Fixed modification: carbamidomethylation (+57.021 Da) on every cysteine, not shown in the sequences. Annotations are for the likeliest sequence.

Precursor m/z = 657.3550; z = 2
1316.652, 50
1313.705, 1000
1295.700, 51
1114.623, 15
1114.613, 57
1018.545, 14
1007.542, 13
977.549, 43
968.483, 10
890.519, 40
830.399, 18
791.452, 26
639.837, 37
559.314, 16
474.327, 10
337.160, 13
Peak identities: {"474.327": "y3 +K[+86.0368]IK", "791.452": "y6 +STE", "890.519": "y7 +V", "977.549": "y8 +S", "1114.613": "y9 +H", "337.160": "b3 +AQH", "1313.705": "precursor"}
Rank 1: AQHSVSTEK[+86.0368]IK
Match probability: 20%
Other possibilities: AQHSVSTEKIK[+86.0368], 10%
Positional isomers that this scan does not fully resolve.
Measured neutral mass: 1312.695 Da

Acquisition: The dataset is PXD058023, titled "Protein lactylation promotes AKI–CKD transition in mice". Sample origin: Mus musculus. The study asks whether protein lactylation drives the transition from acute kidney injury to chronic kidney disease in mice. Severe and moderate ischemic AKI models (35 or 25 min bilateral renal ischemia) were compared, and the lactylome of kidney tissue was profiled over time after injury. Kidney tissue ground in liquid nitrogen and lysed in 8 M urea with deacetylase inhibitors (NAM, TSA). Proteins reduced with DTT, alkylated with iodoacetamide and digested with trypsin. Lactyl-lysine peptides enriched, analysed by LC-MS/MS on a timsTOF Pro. Sample details: material: kidney. The peptides result from digestion with trypsin. Acquisition was done on timsTOF Pro. Fragment m/z values are singly charged equivalents where a charge could be assigned, and as recorded otherwise.